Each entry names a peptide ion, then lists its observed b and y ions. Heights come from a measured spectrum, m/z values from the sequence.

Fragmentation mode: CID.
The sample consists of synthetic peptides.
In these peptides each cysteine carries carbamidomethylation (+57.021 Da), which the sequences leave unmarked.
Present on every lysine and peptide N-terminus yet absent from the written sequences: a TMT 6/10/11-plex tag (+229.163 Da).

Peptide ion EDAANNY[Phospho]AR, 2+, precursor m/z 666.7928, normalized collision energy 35
246.156;2 = y2+,359.213;15 = b1+,394.658;1 = y6++,430.177;1 = y7++,474.240;100 = b2+,
489.186;7 = y3+,545.277;19 = b3+,603.229;27 = y4+,616.314;22 = b4+,717.272;12 = y5+,
730.357;15 = b5+,788.309;17 = y6+,844.400;13 = b6+,859.346;99 = y7+,974.373;19 = y8+,
1087.429;8 = b7+,1158.467;19 = b8+

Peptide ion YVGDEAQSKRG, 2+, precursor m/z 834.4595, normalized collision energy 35
393.234;19 = b1+,402.748;2 = y5++,438.267;7 = y6++,492.302;14 = b2+,502.788;36 = y7++,
549.323;5 = b3+,560.301;6 = y8++,588.812;7 = y9++,589.398;6 = y3+,638.346;5 = y10++,
664.350;100 = b4+,676.430;13 = y4+,718.893;7 = b9++,793.393;32 = b5+,796.943;45 = b10++,
804.489;32 = y5+,864.430;4 = b6+,875.526;33 = y6+,992.489;6 = b7+,1004.569;82 = y7+,
1079.521;2 = b8+,1119.596;6 = y8+,1176.617;21 = y9+,1275.685;24 = y10+,1436.779;2 = b9+

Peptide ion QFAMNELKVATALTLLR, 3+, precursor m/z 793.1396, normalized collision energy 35
288.203;2 = y2+,343.732;7 = y6++,358.229;31 = b1+,401.287;3 = y3+,429.774;2 = y8++,
502.335;10 = y4+,505.297;21 = b2+,576.334;31 = b3+,615.419;15 = y5+,657.937;43 = y10++,
686.456;17 = y6+,707.375;17 = b4+,710.905;100 = b8++,714.479;82 = y11++,760.439;90 = b9++,
779.000;60 = y12++,795.958;7 = b10++,821.418;16 = b5+,836.022;9 = y13++,846.481;39 = b11++,
858.541;62 = y8+,882.000;27 = b12++,901.542;11 = y14++,937.061;54 = y15++,938.542;38 = b13++,
950.460;51 = b6+,957.609;49 = y9+,989.066;65 = b14++,1010.595;64 = y16++,1045.608;8 = b15++,
1063.544;16 = b7+,1102.150;32 = b16++,1314.867;8 = y10+,1427.951;6 = y11+,1519.871;2 = b9+,
1556.994;1 = y12+,1671.037;1 = y13+

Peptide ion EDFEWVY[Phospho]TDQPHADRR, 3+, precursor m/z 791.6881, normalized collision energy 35
259.146;1 = y4++,327.675;6 = y5++,331.220;20 = y2+,359.213;4 = b1+,376.202;30 = y6++,
440.231;28 = y7++,446.247;4 = y3+,474.240;21 = b2+,497.744;12 = y8++,517.284;3 = y4+,
548.268;8 = y9++,621.308;4 = b3+,654.343;5 = y5+,669.783;4 = y10++,719.317;8 = y11++,
750.351;36 = b4+,751.396;27 = y6+,876.878;5 = y13++,879.454;3 = y7+,928.890;11 = b12++,
936.430;14 = b5+,950.412;19 = y14++,964.409;12 = b13++,994.481;2 = y8+,1007.926;6 = y15++,
1021.922;100 = b14++,1035.499;18 = b6+,1095.529;2 = y9+,1099.973;16 = b15++,1278.528;8 = b7+,
1338.559;2 = y10+,1379.576;2 = b8+,1494.603;31 = b9+,1622.661;11 = b10+,1623.706;11 = y12+

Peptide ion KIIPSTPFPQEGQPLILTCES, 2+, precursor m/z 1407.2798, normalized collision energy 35
587.428;28 = b1+,609.255;2 = y5+,700.512;33 = b2+,722.339;3 = y6+,784.484;8 = b10++,
813.596;100 = b3+,835.423;2 = y7+,849.006;8 = b11++,877.516;5 = b12++,910.649;2 = b4+,
932.476;28 = y8+,941.546;39 = b13++,990.072;4 = b14++,997.681;14 = b5+,1046.614;20 = b15++,
1060.534;2 = y9+,1098.729;45 = b6+,1103.156;24 = b16++,1117.556;3 = y10+,1159.698;26 = b17++,
1210.222;7 = b18++,1246.598;2 = y11+,1342.850;78 = b8+,1354.759;5 = b20++,1374.657;2 = y12+,
1471.710;33 = y13+,1567.961;12 = b10+,1618.778;2 = y14+,1697.004;21 = b11+,1715.831;20 = y15+,
1754.025;8 = b12+,1816.879;3 = y16+,1882.084;60 = b13+

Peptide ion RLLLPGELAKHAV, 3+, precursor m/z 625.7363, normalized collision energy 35
326.182;9 = y3+,363.265;2 = b4++,377.742;4 = y5++,386.271;4 = b1+,411.792;4 = b5++,
434.284;13 = y6++,440.303;4 = b6++,504.824;25 = b7++,527.316;5 = y8++,561.366;27 = b8++,
575.843;31 = y9++,596.884;29 = b9++,612.439;5 = b3+,683.440;13 = y4+,725.523;11 = b4+,
754.477;15 = y5+,775.513;100 = b10++,822.576;4 = b5+,844.043;4 = b11++,867.561;7 = y6+,
879.598;4 = b6+,1008.640;13 = b7+,1053.625;2 = y8+,1121.724;4 = b8+,1150.678;2 = y9+

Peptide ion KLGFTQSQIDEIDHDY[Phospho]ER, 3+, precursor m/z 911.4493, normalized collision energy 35
304.162;2 = y2+,350.760;2 = b2++,379.270;3 = b3++,400.142;2 = y5++,452.805;3 = b4++,
457.656;3 = y6++,503.328;3 = b5++,514.198;2 = y7++,547.191;20 = y3+,567.358;15 = b6++,
578.719;3 = y8++,587.428;9 = b1+,610.874;11 = b7++,636.232;6 = y9++,662.218;14 = y4+,
674.903;48 = b8++,692.774;9 = y10++,700.512;5 = b2+,731.445;30 = b9++,756.804;2 = y11++,
757.534;5 = b3+,788.959;100 = b10++,799.277;58 = y5+,800.320;37 = y12++,853.480;68 = b11++,
864.349;11 = y13++,904.602;6 = b4+,967.535;61 = b13++,988.407;2 = y15++,1005.650;4 = b5+,
1016.918;4 = y16++,1027.388;13 = y7+,1036.065;11 = b14++,1073.460;5 = y17++,1093.578;26 = b15++,
1133.708;6 = b6+,1156.431;9 = y8+,1215.093;2 = b16++,1220.740;4 = b7+,1271.458;15 = y9+,
1279.615;15 = b17++,1348.799;4 = b8+,1384.542;5 = y10+,1461.883;2 = b9+,1576.910;3 = b10+,
1599.632;2 = y12+

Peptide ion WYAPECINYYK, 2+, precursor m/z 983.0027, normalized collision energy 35
376.276;13 = y1+,416.250;23 = b1+,465.268;2 = y5++,539.339;10 = y2+,579.313;53 = b2+,
609.805;3 = y7++,650.350;55 = b3+,658.331;4 = y8++,693.850;7 = y9++,702.402;7 = y3+,
816.445;12 = y4+,876.445;26 = b5+,929.529;100 = y5+,1036.476;1 = b6+,1089.560;12 = y6+,
1149.560;8 = b7+,1218.603;7 = y7+,1263.603;6 = b8+,1315.655;96 = y8+,1386.693;37 = y9+,
1426.666;6 = b9+,1549.756;27 = y10+,1589.730;12 = b10+